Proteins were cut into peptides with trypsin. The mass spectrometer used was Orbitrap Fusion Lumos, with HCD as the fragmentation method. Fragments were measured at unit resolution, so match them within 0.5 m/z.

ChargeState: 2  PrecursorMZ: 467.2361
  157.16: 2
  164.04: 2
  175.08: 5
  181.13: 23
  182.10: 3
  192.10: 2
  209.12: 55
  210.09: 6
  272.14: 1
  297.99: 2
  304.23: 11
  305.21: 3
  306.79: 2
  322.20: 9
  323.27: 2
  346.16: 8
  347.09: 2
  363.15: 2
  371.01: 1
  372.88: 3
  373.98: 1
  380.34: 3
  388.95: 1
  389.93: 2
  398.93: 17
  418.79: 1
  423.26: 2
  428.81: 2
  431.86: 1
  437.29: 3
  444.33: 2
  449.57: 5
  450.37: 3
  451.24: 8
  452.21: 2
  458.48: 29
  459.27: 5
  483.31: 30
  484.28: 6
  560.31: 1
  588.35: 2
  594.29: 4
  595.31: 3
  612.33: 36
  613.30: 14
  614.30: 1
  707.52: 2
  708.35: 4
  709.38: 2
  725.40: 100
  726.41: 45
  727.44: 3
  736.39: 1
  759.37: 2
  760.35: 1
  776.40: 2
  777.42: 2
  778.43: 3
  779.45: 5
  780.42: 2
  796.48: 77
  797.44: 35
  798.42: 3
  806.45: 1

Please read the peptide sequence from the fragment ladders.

Precursor m/z 467.2361, charge 2+, neutral mass 932.458 Da.

y ions read from the C-terminal end; the starting point is water plus a proton (19.018):
y1 175.08: +156.06 = R
y3 346.16: +171.08 = tentatively G + N, order unknown
y4 483.31: +137.15 = H
y5 612.33: +129.02 = E
y6 725.40: +113.07 = L/I
y7 796.48: +71.08 = A
Last y -> MH+ (whole peptide): 136.98 = H

For the b series, read from the N-terminus and start from a proton (1.007):
b2 209.12: +208.11 = tentatively A + H, order unknown
b3 322.20: +113.08 = L/I
b4 451.24: +129.04 = E
b5 588.35: +137.11 = H
b7 759.37: +171.02 = tentatively G + N, order unknown
Going from the last b ion to the whole peptide (MH+ minus water): 156.08 = R

The steps fix HALEH<171.02>R, where a mass stands for residues that they leave open. I and L are not distinguished.

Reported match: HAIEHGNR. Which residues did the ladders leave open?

Gap 171.02 -> GN (171.064)
The peptide's calculated mass is 932.458 Da.

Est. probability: 0.99
Explained peaks:
725.40 → y6
796.48 → y7
209.12 → b2
726.41 → y6 iso1
612.33 → y5
797.44 → y7 iso1
483.31 → y4
458.48 → precursor-H2O 2+
181.13 → a2
398.93 → y7 2+
613.30 → y5 iso1
304.23 → b3-H2O
322.20 → b3
346.16 → y3
451.24 → b4
484.28 → y4 iso1
175.08 → y1
779.45 → y7-NH3
708.35 → y6-NH3
594.29 → y5-H2O
778.43 → y7-H2O
452.21 → b4 iso1
423.26 → a4
588.35 → b5
709.38 → y6-NH3 iso1
780.42 → y7-NH3 iso1
759.37 → b7
760.35 → b7 iso1